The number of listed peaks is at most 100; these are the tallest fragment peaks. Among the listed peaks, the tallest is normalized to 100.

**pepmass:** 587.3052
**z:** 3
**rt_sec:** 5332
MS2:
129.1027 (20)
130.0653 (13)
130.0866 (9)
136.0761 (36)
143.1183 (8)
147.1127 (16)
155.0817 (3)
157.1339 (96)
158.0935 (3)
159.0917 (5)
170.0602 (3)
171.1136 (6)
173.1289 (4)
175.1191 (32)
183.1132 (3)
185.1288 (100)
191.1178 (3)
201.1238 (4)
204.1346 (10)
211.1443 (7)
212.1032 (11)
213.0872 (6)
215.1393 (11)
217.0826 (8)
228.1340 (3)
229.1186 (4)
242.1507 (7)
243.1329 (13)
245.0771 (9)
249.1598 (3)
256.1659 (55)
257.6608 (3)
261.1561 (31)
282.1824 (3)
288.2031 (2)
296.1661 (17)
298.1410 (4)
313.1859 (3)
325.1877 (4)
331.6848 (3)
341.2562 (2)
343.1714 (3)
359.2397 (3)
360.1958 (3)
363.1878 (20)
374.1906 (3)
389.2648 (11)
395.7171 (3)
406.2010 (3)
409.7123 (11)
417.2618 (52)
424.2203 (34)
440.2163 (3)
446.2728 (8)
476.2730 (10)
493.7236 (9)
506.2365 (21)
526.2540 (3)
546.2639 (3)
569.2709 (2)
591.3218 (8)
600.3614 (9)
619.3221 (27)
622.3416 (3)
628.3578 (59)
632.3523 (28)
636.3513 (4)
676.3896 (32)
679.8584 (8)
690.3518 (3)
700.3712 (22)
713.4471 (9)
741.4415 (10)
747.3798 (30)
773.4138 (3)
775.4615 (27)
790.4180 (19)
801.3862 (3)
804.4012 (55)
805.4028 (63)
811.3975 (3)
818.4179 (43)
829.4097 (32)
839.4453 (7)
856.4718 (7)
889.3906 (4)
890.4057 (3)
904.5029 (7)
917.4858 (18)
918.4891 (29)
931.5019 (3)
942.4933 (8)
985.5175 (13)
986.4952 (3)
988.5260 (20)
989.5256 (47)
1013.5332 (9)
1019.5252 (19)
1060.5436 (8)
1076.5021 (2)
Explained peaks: y1-H2O = 129.1027; y1-NH3 = 130.0866; immonium Y = 136.0761; y1 = 147.1127; y2 = 204.1346; y3 = 261.1561; int LQA = 313.1859; b3 = 343.1714; b6 2+ = 374.1906; y7-H2O 2+ = 406.2010; b7 2+ = 409.7123; y4 = 424.2203; int LYY = 440.2163; b4 = 506.2365; a5 = 591.3218; b5 = 619.3221; y6 = 700.3712; b6 = 747.3798; a7 = 790.4180; b7-NH3 = 801.3862; y7-H2O = 811.3975; b7 = 818.4179; y7 = 829.4097; b8 = 931.5019; y8 = 942.4933; y9 = 1013.5332; b9 = 1060.5436
Peptide call: ARDYLQALELYYGGK
Estimated confidence: 0.99
Elemental formula: C81H122N20O24 | Precursor error: -0.2 ppm | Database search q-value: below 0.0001 | Protein match: ParB-like partition protein (Pden_5036, A1BC52) | Location: 160-174 | Taxon: Paracoccus denitrificans | Precursor neutral mass: 1758.894 Da | Order not fixed by the main ion series: A1-D3, L10-Y11
Further peaks fit a co-eluting peptide: RFLPNLNEVSLLSEK, charge 3, m/z 587.00; its peaks: y3 = 363.1878; b3 = 417.2618; y4 = 476.2730; b5 = 628.3578; y6 = 676.3896; b6 = 741.4415; y7 = 775.4615; y8 = 904.5029

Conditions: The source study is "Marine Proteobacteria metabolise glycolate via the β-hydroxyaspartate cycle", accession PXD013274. Taxonomy: Paracoccus denitrificans PD1222. Recorded for this sample: strain: PD1222; material: cells; time: mid-exponential phase; extract: SDS lysate, tryptic peptides (SP3). The protein sample was treated with trypsin for digestion. The instrument was Q Exactive.